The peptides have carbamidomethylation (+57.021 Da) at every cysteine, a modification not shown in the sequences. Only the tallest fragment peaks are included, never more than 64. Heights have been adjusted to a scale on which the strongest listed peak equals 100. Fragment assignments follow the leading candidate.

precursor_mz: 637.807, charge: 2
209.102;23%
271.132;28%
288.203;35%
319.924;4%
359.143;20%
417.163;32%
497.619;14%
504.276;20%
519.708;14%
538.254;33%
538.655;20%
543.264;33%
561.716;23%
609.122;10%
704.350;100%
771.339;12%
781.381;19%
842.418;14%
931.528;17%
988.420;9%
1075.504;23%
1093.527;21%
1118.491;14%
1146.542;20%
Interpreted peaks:
y2 +IR: 288.203
y4 +ES: 504.276
y6 +AE: 704.350
y9 +YAH: 1075.504
y9++: 538.254
y10 +A: 1146.542
b8: 771.339
internal AH: 209.102
Candidates:
1) GAAYAHAEESIR (fairly confident, 90%)
Mods: none
Intensity explained: 48%
Bonds covered: 5 of 11
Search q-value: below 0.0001
Species: Bos taurus
Observed mass: 1273.599 Da
Order not shown by the fragments: G1-A2, Y4-H6, A7-E8, E9-S10, I11-R12

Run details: The sample under study is from Bos taurus. Conditions of this sample: strain: Holstein (donor dams); material: pooled embryos; setting: developed in vivo; time: 8-12 cell stage. Digestion: trypsin. Data acquired on timsTOF Pro.